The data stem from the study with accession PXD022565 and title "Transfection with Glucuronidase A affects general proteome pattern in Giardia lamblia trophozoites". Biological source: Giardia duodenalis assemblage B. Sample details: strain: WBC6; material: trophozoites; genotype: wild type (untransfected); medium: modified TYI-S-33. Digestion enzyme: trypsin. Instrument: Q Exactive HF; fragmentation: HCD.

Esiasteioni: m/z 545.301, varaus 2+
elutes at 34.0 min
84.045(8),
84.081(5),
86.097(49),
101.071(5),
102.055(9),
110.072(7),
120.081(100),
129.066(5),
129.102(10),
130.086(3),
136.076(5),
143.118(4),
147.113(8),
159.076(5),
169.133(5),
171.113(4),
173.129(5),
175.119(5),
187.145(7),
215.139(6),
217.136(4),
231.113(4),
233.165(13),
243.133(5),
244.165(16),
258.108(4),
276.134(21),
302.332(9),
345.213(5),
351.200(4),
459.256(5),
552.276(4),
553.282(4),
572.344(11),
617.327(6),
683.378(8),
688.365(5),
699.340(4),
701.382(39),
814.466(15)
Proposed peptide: AGFIEINTPK
Probability: 0.99
Calculated mass: 1088.5866 Da
Cleavages seen: 8 of 9
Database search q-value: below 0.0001
Identified fragments: 84.05 [E-H2O immonium], 84.08 [K-NH3 immonium], 86.10 [L/I immonium], 101.07 [a2], 102.06 [E immonium], 120.08 [F immonium], 129.07 [b2], 129.10 [y1-H2O], 130.09 [y1-NH3], 147.11 [y1], 215.14 [int. IE-CO], 243.13 [int. IE], 244.17 [y2], 276.13 [b3], 345.21 [y3], 459.26 [y4], 572.34 [y5], 683.38 [y6-H2O], 701.38 [y6], 814.47 [y7]